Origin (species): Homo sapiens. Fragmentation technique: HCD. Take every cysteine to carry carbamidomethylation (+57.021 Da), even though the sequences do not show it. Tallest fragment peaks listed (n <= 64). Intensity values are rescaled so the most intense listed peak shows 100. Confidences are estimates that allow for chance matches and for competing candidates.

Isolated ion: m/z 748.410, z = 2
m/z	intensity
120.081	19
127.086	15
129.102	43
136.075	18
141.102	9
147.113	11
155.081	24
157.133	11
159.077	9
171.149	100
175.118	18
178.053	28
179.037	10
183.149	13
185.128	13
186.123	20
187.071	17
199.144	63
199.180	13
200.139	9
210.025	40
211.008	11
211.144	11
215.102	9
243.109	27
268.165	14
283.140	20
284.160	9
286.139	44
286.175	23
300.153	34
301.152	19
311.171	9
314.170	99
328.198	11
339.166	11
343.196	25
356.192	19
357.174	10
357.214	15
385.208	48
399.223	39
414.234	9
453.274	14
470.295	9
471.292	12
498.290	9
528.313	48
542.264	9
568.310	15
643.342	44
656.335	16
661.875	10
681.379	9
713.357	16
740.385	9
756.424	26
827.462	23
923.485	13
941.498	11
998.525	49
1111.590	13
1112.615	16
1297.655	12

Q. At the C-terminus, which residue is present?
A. That is glycine (G).

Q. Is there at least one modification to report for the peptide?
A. Nope.

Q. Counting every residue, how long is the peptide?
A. Length: 16 residues.

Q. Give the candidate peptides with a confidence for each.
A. VVDALGNAIDGKGPIG
Estimated confidence: confident, 99%

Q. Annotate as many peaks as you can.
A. a2 (171.149); b3 (314.170); b2 (199.144); y11 (998.525); y6 (528.313); b4 (385.208); y7 (643.342); int. VDA (286.139); int. VDAL (399.223); int. DAL (300.153); int. GNA (243.109); y8 (756.424); y4 (343.196); int. GP (155.081); y9 (827.462); y3 (286.175); int. GK (186.123); int. ALGN (356.192); int. DGK (301.152); int. DA (187.071); b12-H2O++ (568.310); int. GP-CO (127.086); a4 (357.214); y3-H2O (268.165); int. PI-CO (183.149); int. AL (185.128); y10-H2O (923.485); y5 (471.292); int. AL-CO (157.133); y10 (941.498); int. PI (211.144); int. DALG (357.174); y9++ (414.234); b8 (740.385); int. VD (215.102); b5 (498.290); a5 (470.295); int. DA-CO (159.077)